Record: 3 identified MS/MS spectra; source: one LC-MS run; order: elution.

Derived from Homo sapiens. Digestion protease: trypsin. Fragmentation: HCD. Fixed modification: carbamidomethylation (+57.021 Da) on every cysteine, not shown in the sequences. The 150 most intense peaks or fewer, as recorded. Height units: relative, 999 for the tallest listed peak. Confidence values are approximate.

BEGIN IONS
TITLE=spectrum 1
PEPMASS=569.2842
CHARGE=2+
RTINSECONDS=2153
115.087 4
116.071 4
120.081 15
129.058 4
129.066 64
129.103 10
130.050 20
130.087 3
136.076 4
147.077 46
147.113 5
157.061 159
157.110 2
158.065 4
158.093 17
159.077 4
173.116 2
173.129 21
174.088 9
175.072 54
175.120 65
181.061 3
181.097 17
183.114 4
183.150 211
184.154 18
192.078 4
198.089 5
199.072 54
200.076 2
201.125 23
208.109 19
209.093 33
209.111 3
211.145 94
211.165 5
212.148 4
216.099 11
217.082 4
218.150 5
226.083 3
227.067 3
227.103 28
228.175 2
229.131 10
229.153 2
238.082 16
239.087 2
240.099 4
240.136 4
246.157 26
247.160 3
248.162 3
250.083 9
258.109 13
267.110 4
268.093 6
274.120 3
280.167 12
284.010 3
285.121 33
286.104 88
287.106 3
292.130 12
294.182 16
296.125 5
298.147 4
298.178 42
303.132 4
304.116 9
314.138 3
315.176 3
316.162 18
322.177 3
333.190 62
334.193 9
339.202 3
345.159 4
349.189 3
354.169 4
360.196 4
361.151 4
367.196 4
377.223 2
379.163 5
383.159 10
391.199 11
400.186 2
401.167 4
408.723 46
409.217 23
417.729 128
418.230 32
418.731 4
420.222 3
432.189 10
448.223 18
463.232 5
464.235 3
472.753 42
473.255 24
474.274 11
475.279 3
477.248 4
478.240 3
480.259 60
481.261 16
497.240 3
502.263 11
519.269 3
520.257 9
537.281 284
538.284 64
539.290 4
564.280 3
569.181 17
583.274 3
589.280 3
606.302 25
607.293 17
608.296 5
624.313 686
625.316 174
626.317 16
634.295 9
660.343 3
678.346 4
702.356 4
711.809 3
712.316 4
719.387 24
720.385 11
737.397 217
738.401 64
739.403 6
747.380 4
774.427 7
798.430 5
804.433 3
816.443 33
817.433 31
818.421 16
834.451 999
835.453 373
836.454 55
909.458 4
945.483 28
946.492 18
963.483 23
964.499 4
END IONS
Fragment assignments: 175.12 -> y(1) +R, 246.16 -> y(2) +A, 333.19 -> y(3) +S, 480.26 -> y(4) +F, 537.28 -> y(5) +G, 624.31 -> y(6) +S, 737.40 -> y(7) +L, 834.45 -> y(8) +P, 417.73 -> y(8)^2+, 175.07 -> b(2) +SS, 304.12 -> b(3) +Q(+0.98), 401.17 -> b(4) +P, 157.11 -> y(1)-18, 158.09 -> y(1)-17, 229.13 -> y(2)-17, 315.18 -> y(3)-18, 316.16 -> y(3)-17, 463.23 -> y(4)-17, 519.27 -> y(5)-18, 520.26 -> y(5)-17, 606.30 -> y(6)-18, 719.39 -> y(7)-18, 360.20 -> y(7)-18^2+, 816.44 -> y(8)-18, 408.72 -> y(8)-18^2+, 409.22 -> y(8)-17^2+, 945.48 -> y(9)-18, 157.06 -> b(2)-18, 286.10 -> b(3)-18, 383.16 -> b(4)-18, 583.27 -> b(6)-18, 147.08 -> a(2), 159.08 -> internal-SA, 173.13 -> internal-LS-28, 183.11 -> internal-LS-18, 183.15 -> internal-PL-28, 199.07 -> internal-SQ(+0.98)-18, 201.13 -> internal-LS, 211.15 -> internal-PL, 217.08 -> internal-SQ(+0.98), 227.10 -> internal-Q(+0.98)P, 274.12 -> internal-SGF-18, 280.17 -> internal-PLS-18, 292.13 -> internal-SGF, 296.13 -> internal-SQ(+0.98)P-18, 298.18 -> internal-PLS, 314.14 -> internal-SQ(+0.98)P, 379.16 -> internal-SGFS, 120.08 -> immonium F, 158.07 -> b(2)-18 isotope, 184.15 -> internal-PL-28 isotope, 200.08 -> internal-SQ(+0.98)-18 isotope, 212.15 -> internal-PL isotope, 247.16 -> y(2) isotope, 287.11 -> b(3)-18 isotope, 334.19 -> y(3) isotope, 418.23 -> y(8)^2+ isotope, 418.73 -> y(8)^2+ 2nd isotope, 464.24 -> y(4)-17 isotope, 481.26 -> y(4) isotope, 538.28 -> y(5) isotope, 539.29 -> y(5) 2nd isotope, 625.32 -> y(6) isotope, 626.32 -> y(6) 2nd isotope, 720.39 -> y(7)-18 isotope, 738.40 -> y(7) isotope, 739.40 -> y(7) 2nd isotope, 835.45 -> y(8) isotope, 836.45 -> y(8) 2nd isotope, 946.49 -> y(9)-18 isotope
Hits:
- SSQ(+0.98)PLSGFSAR 95%

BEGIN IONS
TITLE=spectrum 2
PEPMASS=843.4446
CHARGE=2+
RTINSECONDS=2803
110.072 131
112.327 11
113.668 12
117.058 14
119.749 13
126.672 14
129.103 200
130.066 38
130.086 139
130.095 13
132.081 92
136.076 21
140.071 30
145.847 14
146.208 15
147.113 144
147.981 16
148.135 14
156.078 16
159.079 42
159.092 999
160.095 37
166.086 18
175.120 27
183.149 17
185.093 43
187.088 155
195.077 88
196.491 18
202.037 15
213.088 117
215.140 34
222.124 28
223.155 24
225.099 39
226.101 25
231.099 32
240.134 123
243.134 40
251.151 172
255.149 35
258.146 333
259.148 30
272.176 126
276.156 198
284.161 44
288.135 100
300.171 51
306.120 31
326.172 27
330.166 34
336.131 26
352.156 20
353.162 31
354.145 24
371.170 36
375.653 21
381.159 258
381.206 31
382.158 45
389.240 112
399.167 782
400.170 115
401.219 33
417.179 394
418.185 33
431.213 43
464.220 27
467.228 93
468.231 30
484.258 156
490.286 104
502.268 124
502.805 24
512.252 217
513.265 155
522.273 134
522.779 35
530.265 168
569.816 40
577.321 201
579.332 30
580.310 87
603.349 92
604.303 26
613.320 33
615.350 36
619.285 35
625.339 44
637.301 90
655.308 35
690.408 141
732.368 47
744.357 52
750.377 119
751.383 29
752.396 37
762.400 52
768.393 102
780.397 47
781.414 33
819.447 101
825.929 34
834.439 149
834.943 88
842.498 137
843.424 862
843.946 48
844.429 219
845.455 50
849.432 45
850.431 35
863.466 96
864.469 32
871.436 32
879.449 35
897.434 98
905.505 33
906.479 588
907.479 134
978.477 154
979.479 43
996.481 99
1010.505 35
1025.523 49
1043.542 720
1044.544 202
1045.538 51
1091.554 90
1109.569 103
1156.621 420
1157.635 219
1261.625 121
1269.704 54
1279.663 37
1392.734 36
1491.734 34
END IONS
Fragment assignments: 147.11 -> y(1) +K, 276.16 -> y(2) +E, 389.24 -> y(3) +I, 490.29 -> y(4) +T, 577.32 -> y(5) +S, 690.41 -> y(6) +I, 819.45 -> y(7) +Q(+0.98), 906.48 -> y(8) +S, 1043.54 -> y(9) +H, 522.27 -> y(9)^2+, 1156.62 -> y(10) +L, 1269.70 -> y(11) +I, 231.10 -> b(2) +ET, 417.18 -> b(3) +W, 530.27 -> b(4) +I, 780.40 -> b(6) +LH, 996.48 -> b(8) +SQ(+0.98), 1109.57 -> b(9) +I, 129.10 -> y(1)-18, 130.09 -> y(1)-17, 258.15 -> y(2)-18, 401.22 -> y(7)-18^2+, 1025.52 -> y(9)-18, 513.27 -> y(9)-18^2+, 569.82 -> y(10)-18^2+, 213.09 -> b(2)-18, 399.17 -> b(3)-18, 512.25 -> b(4)-18, 625.34 -> b(5)-18, 762.40 -> b(6)-18, 849.43 -> b(7)-18, 978.48 -> b(8)-18, 1091.55 -> b(9)-18, 1392.73 -> b(12)-18, 502.27 -> a(4), 834.44 -> precursor-18^2+, 215.14 -> internal-TI, 223.16 -> internal-LH-28, 225.10 -> internal-HS, 243.13 -> internal-Q(+0.98)I, 251.15 -> internal-LH, 272.18 -> internal-WI-28, 288.14 -> internal-TW, 300.17 -> internal-WI, 330.17 -> internal-SQ(+0.98)I, 431.21 -> internal-Q(+0.98)IST, 467.23 -> internal-LHSQ(+0.98), 110.07 -> immonium H, 159.09 -> immonium W, 160.10 -> immonium W isotope, 259.15 -> y(2)-18 isotope, 400.17 -> b(3)-18 isotope, 418.19 -> b(3) isotope, 468.23 -> internal-LHSQ(+0.98) isotope, 522.78 -> y(9)^2+ isotope, 834.94 -> precursor-18^2+ isotope, 850.43 -> b(7)-18 isotope, 907.48 -> y(8) isotope, 979.48 -> b(8)-18 isotope, 1044.54 -> y(9) isotope, 1045.54 -> y(9) 2nd isotope
Hits:
- ETWILHSQ(+0.98)ISTIEK 99%

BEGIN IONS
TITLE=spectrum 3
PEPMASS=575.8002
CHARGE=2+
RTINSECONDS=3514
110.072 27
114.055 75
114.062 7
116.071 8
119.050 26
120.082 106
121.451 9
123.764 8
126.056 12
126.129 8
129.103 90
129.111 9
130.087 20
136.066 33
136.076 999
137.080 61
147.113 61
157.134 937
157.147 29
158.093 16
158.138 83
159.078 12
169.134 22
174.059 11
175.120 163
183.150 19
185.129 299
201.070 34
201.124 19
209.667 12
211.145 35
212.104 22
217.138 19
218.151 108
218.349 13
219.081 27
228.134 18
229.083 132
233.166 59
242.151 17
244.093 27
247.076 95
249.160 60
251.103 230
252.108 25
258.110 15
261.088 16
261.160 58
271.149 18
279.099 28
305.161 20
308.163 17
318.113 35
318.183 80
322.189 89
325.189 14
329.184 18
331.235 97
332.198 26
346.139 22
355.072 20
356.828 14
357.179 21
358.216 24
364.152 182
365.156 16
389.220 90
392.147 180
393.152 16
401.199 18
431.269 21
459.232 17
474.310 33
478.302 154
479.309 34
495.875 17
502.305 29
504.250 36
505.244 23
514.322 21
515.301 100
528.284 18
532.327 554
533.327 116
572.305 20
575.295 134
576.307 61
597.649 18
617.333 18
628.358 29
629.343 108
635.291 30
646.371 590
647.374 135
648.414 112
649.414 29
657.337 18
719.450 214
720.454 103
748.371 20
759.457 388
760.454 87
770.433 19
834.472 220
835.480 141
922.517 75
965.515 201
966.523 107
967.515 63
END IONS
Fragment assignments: 175.12 -> y(1) +R, 322.19 -> y(2) +F, 532.33 -> y(4) +PL, 646.37 -> y(5) +N, 759.46 -> y(6) +L, 922.52 -> y(7) +Y, 114.06 -> b(1) +(+42.01)-A, 229.08 -> b(2) +D, 392.15 -> b(3) +Y, 158.09 -> y(1)-17, 305.16 -> y(2)-17, 515.30 -> y(4)-17, 629.34 -> y(5)-17, 364.15 -> a(3), 183.15 -> internal-PL-28, 211.15 -> internal-PL, 212.10 -> internal-NP, 228.13 -> internal-LN, 233.17 -> internal-LF-28, 251.10 -> internal-DY-28, 261.16 -> internal-LF, 279.10 -> internal-DY, 325.19 -> internal-LNP, 358.22 -> internal-PLF, 120.08 -> immonium F, 136.08 -> immonium Y, 137.08 -> immonium Y isotope, 252.11 -> internal-DY-28 isotope, 365.16 -> a(3) isotope, 393.15 -> b(3) isotope, 533.33 -> y(4) isotope, 647.37 -> y(5) isotope, 760.45 -> y(6) isotope
Hits:
- (+42.01)-ADYLNPLFR 99%